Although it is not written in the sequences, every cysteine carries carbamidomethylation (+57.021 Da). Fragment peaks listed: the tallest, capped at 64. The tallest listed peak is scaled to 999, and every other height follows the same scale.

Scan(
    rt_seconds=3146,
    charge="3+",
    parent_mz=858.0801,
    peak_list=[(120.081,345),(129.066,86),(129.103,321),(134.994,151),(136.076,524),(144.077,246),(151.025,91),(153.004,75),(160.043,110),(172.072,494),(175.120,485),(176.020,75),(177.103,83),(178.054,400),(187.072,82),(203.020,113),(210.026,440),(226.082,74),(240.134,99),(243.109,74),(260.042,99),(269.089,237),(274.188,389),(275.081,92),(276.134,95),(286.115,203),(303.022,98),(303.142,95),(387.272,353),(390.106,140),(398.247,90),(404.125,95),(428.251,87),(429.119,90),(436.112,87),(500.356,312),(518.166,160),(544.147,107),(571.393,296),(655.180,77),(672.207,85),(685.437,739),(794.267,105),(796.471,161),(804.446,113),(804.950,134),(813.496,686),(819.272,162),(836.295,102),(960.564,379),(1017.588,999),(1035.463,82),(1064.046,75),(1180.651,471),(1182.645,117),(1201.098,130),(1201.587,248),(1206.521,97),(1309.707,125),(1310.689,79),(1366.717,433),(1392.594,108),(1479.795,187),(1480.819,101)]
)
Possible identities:
1) (+43.01)-QNCDQFEKLGEYGFQNALIVR (confidence 0.45)
2) none of these (confidence 0.55)
Interpreted peaks:
F immonium: 120.081
Y immonium: 136.076
a1+: 144.077
b1+: 172.072
y1+: 175.120
int GE: 187.072
int QN: 243.109
b2-NH3+: 269.089
y2+: 274.188
int NC: 275.081
int QF: 276.134
b2+: 286.115
y3+: 387.272
int NCD: 390.106
int CDQ: 404.125
int EKLG: 428.251
b3-NH3+: 429.119
y4+: 500.356
int NCDQ: 518.166
b4-NH3+: 544.147
y5+: 571.393
b5-NH3+: 672.207
y6+: 685.437
y7-NH3+: 796.471
y14++: 804.446
y14++ M+1: 804.950
y7+: 813.496
b6-NH3+: 819.272
b6+: 836.295
y8+: 960.564
y9+: 1017.588
y18++: 1064.046
y10+: 1180.651
y20++: 1201.098
b9+: 1206.521
y11+: 1309.707
y12+: 1366.717
b11+: 1392.594
y13+: 1479.795

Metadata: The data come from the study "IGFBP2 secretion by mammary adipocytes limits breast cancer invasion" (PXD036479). In terms of species, the sample is from Homo sapiens. The sample: material: conditioned medium; extract: GFP-trap immunoprecipitation after DTBP cross-linking. The protease here was trypsin. The instrument in this experiment was Q Exactive HF; ions were fragmented by HCD.